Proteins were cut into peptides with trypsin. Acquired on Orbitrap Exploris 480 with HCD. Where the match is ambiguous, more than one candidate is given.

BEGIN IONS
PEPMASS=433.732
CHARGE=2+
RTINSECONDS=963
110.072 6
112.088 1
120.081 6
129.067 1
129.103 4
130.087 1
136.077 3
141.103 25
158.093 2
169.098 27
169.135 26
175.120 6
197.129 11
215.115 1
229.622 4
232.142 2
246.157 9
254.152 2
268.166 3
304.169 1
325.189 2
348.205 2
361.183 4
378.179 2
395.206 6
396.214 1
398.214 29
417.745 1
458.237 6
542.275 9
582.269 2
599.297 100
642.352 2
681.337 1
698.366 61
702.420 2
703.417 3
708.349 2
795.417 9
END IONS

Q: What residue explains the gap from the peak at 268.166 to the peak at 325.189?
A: The peaks are 57.023 apart, matching glycine (G) with residue mass 57.021.

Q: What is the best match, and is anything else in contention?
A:
- APVGFYGR, probability 99%

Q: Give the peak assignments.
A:
mz,ion
112.088,R-NH3 immonium
120.081,F immonium
136.077,Y immonium
141.103,a_2+
158.093,y_1-NH3+
169.098,b_2+
169.135,internal-PV-CO
175.120,y_1+
197.129,internal-PV
215.115,y_2-NH3+
232.142,y_2+
254.152,internal-PVG
268.166,b_3+
304.169,internal-VGF
325.189,b_4+
378.179,y_3-NH3+
395.206,y_3+
398.214,y_7++
542.275,y_4+
582.269,y_5-NH3+
599.297,y_5+
681.337,y_6-NH3+
698.366,y_6+
795.417,y_7+

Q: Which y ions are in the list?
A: y1, y2, y3, y4, y5, y6 and y7.